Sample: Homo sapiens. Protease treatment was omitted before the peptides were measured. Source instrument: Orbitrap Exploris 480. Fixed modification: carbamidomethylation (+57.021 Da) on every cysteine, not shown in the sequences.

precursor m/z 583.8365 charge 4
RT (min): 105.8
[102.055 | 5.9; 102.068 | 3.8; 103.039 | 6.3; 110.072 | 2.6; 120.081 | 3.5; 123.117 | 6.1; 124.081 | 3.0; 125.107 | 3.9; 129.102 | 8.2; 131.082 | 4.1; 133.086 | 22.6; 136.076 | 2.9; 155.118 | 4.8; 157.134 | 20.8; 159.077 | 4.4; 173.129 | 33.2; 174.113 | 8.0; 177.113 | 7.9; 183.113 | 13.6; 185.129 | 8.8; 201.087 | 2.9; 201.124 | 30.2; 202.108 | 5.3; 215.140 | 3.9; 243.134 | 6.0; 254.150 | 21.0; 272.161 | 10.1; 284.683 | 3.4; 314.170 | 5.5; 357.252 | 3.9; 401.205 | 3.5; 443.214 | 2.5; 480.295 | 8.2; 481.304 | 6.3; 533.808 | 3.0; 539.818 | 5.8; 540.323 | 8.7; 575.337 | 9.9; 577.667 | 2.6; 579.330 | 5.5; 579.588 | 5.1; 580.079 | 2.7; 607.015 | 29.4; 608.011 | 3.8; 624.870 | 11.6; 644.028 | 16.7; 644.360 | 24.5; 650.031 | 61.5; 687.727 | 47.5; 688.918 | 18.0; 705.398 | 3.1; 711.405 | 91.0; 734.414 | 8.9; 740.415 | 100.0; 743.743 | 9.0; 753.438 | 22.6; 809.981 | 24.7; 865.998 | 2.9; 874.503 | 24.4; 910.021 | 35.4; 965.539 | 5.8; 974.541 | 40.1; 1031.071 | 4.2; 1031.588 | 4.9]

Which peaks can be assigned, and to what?
102.055	immonium E
110.072	immonium H
131.082	SA-CO internal
157.134	AI-CO internal
159.077	SA internal
173.129	a2
183.113	b2-H2O
185.129	AI internal
201.087	EA internal
201.124	b2
215.140	IE-CO internal
243.134	IE internal
254.150	b3-H2O
272.161	b3
314.170	AIE internal
401.205	SAIE internal
443.214	IEAE internal
533.808	y19(4+)
539.818	y9(2+)
540.323	y14(3+)
575.337	y10(2+)
579.330	prec-H2O(4+)
607.015	y16(3+)
624.870	y11(2+)
650.031	y17(3+)
687.727	y18(3+)
688.918	y12(2+)
711.405	y19(3+)
740.415	y20(3+)
753.438	y13(2+)
809.981	y14(2+)
874.503	y15(2+)
910.021	y16(2+)
965.539	y17-H2O(2+)
974.541	y17(2+)

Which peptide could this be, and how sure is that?
LSAIEAELEKVAHQLQALRRG
Probability: 99%
Also possible: none